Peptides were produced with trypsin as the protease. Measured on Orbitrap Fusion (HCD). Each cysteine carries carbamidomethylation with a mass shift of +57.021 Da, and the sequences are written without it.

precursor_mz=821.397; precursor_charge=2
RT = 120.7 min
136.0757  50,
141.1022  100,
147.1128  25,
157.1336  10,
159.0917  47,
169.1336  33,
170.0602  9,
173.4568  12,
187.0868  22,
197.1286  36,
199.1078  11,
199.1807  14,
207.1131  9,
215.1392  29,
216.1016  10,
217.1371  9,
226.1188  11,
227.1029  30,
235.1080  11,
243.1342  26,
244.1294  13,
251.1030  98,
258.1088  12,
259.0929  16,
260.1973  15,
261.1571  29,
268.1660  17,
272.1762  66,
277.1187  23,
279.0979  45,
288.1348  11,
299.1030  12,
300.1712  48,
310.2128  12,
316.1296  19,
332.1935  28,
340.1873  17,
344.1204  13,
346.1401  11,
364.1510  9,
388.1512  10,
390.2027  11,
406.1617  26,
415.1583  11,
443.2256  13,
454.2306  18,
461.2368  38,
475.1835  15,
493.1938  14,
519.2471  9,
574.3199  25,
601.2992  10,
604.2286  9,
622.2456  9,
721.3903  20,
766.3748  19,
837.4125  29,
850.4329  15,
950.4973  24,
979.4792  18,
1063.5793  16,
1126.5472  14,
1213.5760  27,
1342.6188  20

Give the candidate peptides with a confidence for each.
IWESFEEFLEANK, high

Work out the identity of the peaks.
147.1128 -> y1; 159.0917 -> imm W; 244.1294 -> y2-NH3; 261.1571 -> y2; 272.1762 -> a2; 300.1712 -> b2; 332.1935 -> y3; 346.1401 -> ESF-H2O internal; 364.1510 -> ESF internal; 388.1512 -> FEE-H2O internal; 390.2027 -> EFL internal; 406.1617 -> FEE internal; 443.2256 -> y4-H2O; 461.2368 -> y4; 493.1938 -> ESFE internal; 519.2471 -> EEFL internal; 574.3199 -> y5; 721.3903 -> y6; 850.4329 -> y7; 979.4792 -> y8; 1126.5472 -> y9; 1213.5760 -> y10; 1342.6188 -> y11

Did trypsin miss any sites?
No missed cleavages.